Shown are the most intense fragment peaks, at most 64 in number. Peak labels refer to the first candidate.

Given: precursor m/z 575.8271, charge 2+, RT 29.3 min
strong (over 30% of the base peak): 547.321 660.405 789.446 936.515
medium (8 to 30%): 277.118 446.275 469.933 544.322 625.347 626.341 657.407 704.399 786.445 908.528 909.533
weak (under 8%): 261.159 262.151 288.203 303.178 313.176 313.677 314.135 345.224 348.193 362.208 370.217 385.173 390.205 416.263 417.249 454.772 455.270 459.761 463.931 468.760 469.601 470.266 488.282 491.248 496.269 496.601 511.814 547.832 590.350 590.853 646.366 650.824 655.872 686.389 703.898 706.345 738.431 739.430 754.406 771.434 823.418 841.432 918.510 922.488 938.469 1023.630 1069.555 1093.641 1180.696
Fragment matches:
internal-LF	261.159
internal-FE	277.118
y3	345.224
b3	362.208
internal-LFE	390.205
y4	446.275
y8-H2O++	459.761
y8++	468.760
b4	491.248
y5	547.321
y6	660.405
y7-H2O	771.434
y7	789.446
y8-H2O	918.510
y8	936.515
Matches:
- TLFELTTVAR - confident, 99%
PTMs: none
Calculated mass: 1149.6394 Da
Taxon: Myxococcus xanthus
Likely interfering peptide: SDNPESAIGLLHAELR [z=3] - y2 288.203, y3 417.249, y4 488.282, y6 738.431, y8 908.528

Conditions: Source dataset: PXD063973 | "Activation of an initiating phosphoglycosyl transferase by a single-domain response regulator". Organism: Myxococcus xanthus DK 1622. Sample details: strain: DK1622 background; material: cells. Proteolysis was carried out with trypsin. How were the spectra acquired? On Orbitrap Exploris 480, using HCD.